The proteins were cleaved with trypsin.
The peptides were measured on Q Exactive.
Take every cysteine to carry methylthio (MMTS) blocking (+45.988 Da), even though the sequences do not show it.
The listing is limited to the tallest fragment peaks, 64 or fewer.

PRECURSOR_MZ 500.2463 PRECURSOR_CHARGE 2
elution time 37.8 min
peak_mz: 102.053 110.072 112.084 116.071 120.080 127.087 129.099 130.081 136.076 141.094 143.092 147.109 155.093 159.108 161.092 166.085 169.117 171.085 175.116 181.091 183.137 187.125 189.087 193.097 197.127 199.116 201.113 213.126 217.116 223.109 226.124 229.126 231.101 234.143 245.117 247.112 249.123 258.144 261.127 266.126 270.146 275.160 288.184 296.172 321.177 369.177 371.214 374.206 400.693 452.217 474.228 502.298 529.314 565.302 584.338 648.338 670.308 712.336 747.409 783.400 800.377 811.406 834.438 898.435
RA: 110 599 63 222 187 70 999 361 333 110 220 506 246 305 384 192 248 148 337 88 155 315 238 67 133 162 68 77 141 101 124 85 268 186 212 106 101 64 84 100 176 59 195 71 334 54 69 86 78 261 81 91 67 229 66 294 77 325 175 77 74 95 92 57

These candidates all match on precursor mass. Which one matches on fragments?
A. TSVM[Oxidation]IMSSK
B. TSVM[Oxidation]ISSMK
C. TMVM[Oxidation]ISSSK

A, TSVM[Oxidation]IMSSK.

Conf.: 0.99
Ion assignments:
161.09,a2
321.18,y3
712.34,y6
648.34,y6-CH4SO
452.22,y4
189.09,b2
565.30,y5
234.14,y2
270.15,b3-H2O
747.41,y7-CH4SO
217.12,y2-NH3
811.41,y7
834.44,y8-CH4SO
898.44,y8